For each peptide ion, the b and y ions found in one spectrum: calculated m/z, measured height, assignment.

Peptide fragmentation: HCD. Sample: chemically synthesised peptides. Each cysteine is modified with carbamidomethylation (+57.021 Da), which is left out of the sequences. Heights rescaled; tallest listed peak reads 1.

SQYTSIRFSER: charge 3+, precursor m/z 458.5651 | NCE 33
175.119=0.110 "y1";
216.098=0.180 "b2";
347.685=0.010 "y5^2";
391.194=0.010 "y3";
404.227=0.030 "y6^2";
447.743=0.110 "y7^2";
498.267=0.280 "y8^2";
538.262=0.040 "y4";
579.799=1.000 "y9^2";
643.828=0.030 "y10^2"

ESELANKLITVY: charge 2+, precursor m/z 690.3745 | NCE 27
182.081=0.909 "y1";
217.082=0.159 "b2";
281.150=0.875 "y2";
346.124=0.443 "b3";
382.197=0.216 "y3";
386.695=0.023 "b7^2";
443.237=0.148 "b8^2";
459.209=0.182 "b4";
495.281=0.045 "y4";
499.779=0.102 "b9^2";
530.246=0.170 "b5";
550.303=0.398 "b10^2";
599.838=0.034 "b11^2";
644.289=0.170 "b6";
736.460=0.148 "y6";
772.384=0.193 "b7";
850.503=0.261 "y7";
885.468=0.682 "b8";
921.540=0.352 "y8";
998.552=1.000 "b9";
1034.625=0.136 "y9";
1099.599=0.932 "b10";
1163.667=0.102 "y10";
1198.668=0.193 "b11"

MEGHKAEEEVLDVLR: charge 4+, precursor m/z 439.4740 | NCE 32
175.119=0.270 "y1";
194.139=0.020 "y3^2";
261.090=0.120 "b2";
288.203=0.350 "y2";
308.195=0.010 "y5^2";
387.271=0.410 "y3";
392.176=0.030 "b7^2";
455.171=0.040 "b4";
456.698=0.070 "b8^2";
502.298=1.000 "y4";
521.219=0.290 "b9^2";
570.753=0.100 "b10^2";
583.266=0.030 "b5";
615.382=0.210 "y5";
654.303=0.030 "b6";
783.345=0.040 "b7";
912.388=0.050 "b8";
1041.431=0.120 "b9";
1140.499=0.010 "b10"

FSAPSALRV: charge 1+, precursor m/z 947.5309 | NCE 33
235.108=0.056 "b2";
274.187=0.167 "y2";
306.145=0.130 "b3";
387.271=0.148 "y3";
403.198=0.111 "b4";
458.309=0.167 "y4";
490.230=0.056 "b5";
545.341=0.037 "y5";
561.267=0.278 "b6";
642.393=0.426 "y6";
674.351=0.204 "b7";
713.430=0.222 "y7";
800.462=0.111 "y8";
830.452=1.000 "b8"

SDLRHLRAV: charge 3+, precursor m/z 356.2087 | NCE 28
118.086=0.020 "y1";
189.123=0.020 "y2";
203.066=0.070 "b2";
298.187=0.070 "y5^2";
305.159=0.020 "b5^2";
345.224=0.090 "y3";
376.238=0.120 "y6^2";
432.780=1.000 "y7^2";
439.751=0.020 "b7^2";
458.309=0.220 "y4";
472.251=0.040 "b4";
490.293=0.830 "y8^2";
595.367=0.140 "y5";
609.310=0.030 "b5"